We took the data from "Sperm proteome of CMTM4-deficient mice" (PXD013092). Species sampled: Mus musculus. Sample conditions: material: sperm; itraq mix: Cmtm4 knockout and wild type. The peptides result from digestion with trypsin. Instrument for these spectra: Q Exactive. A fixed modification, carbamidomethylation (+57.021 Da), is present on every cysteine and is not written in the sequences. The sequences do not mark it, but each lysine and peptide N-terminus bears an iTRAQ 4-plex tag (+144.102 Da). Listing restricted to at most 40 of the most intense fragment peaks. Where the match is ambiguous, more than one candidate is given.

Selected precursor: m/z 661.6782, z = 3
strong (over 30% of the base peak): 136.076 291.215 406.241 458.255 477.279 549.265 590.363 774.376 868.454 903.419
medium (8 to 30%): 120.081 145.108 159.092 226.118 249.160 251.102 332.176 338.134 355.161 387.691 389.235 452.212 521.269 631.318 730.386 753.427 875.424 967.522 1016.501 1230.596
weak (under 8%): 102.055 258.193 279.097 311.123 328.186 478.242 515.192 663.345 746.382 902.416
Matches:
  LMCPQEIVDYIADK: 99%
Modified residues: only the fixed ones
Elemental formula: C82[13C]6H143N19[15N]2O26S2
Monoisotopic mass: 1982.0097 Da
Intensity explained: 81%
Bonds covered: 12 of 13
Source protein: Acyl carrier protein, mitochondrial (Ndufab1, Q9CR21)
Protein positions: 138-151
Protein's organism: Mus musculus
Order taken from the database: P4-Q5
Peak labels:
102.055,E immonium
136.076,Y immonium
145.108,tag ion
226.118,internal PQ
251.102,internal DY-CO
258.193,b1
279.097,internal DY
291.215,y1
328.186,internal IVD
355.161,internal PQE
389.235,b2
406.241,y2
477.279,y3
515.192,internal CPQE
521.269,a3
549.265,b3
590.363,y4
746.382,a5
753.427,y5
774.376,b5
868.454,y6
875.424,a6
903.419,b6
967.522,y7
1016.501,b7
1230.596,b9